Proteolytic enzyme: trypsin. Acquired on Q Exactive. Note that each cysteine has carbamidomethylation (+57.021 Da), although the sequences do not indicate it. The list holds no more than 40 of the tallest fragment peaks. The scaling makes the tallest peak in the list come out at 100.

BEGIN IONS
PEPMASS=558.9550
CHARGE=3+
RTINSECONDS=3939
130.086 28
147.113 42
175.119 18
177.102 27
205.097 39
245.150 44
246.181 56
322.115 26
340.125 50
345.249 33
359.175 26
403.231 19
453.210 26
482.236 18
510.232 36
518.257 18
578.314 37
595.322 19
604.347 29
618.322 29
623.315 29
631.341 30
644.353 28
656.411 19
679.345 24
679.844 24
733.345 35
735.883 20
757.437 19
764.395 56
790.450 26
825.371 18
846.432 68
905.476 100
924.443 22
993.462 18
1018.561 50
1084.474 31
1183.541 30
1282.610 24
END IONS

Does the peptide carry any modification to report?
None.

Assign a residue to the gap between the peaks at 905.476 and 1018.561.
The spacing comes out at 113.085. That corresponds to leucine or isoleucine (L/I), residue mass 113.084.

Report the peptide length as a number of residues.
Number of residues: 15.

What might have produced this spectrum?
FGISDHIDSVCVVVK, probability 99%

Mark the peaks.
y8 (905.476) | y14^2 (764.395) | y2 (246.181) | y9 (1018.561) | int SDH (340.125) | y1 (147.113) | b2 (205.097) | y10^2 (578.314) | y3 (345.249) | y5 (604.347) | y1-NH3 (130.086) | a2 (177.102) | int ISDH (453.210) | int VCV (359.175) | int SDH-H2O (322.115) | y7 (790.450) | y12^2 (679.345) | y12^2 iso1 (679.844) | y13^2 (735.883)